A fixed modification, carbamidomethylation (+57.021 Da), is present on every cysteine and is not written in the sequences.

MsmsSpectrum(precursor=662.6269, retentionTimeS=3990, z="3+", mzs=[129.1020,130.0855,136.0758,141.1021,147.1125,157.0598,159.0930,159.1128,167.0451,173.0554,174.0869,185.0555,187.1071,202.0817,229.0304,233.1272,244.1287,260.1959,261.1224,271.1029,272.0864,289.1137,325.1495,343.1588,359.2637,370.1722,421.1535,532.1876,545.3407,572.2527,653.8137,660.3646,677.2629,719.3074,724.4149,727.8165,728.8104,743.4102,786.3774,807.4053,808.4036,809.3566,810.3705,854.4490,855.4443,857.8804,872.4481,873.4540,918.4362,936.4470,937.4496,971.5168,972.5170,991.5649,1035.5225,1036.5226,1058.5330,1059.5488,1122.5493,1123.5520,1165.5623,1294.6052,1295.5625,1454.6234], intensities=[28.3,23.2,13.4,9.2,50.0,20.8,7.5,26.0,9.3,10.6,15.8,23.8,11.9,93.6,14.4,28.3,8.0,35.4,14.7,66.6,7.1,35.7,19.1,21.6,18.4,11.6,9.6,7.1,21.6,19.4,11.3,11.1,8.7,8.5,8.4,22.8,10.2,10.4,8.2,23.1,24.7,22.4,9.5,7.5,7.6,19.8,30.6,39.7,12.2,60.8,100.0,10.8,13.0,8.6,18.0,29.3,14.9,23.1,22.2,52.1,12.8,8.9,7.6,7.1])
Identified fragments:
ion	m/z
y1-H2O+	129.1020
y1-NH3+	130.0855
imm Y	136.0758
y1+	147.1125
y3++	159.1128
b2+	173.0554
a3+	244.1287
y2+	260.1959
y14+++	572.2527
y12-NH3++	719.3074
y12++	727.8165
y13++	809.3566
y14++	857.8804
y10+	1165.5623
y11+	1294.6052
y12+	1454.6234
Proposed peptide: DGVPYCESDYHAQFGIK, probability 99%
Formula: C88H124N22O29S | Theoretical neutral mass: 1984.8625 Da | Precursor error: -1.8 ppm | Intensity explained: 23% | Bonds covered: 9 of 16 | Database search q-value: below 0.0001
Likely also present: SNSVEM[Oxidation]DWVLK, 2+, precursor 662.31. Ions: b2+ 202.0817, b3+ 289.1137, y3+ 359.2637, y4+ 545.3407, y6+ 807.4053, y7+ 936.4470, y8+ 1035.5225, y9+ 1122.5493

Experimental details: Sampled organism(s): Homo sapiens. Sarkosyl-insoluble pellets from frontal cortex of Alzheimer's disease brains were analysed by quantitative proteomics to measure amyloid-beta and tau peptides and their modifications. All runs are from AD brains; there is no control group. The sample: material: frontal cortex; clinical group: Alzheimer's disease. The proteins were cleaved with trypsin. The instrument in this experiment was Orbitrap Eclipse; ions were fragmented by HCD.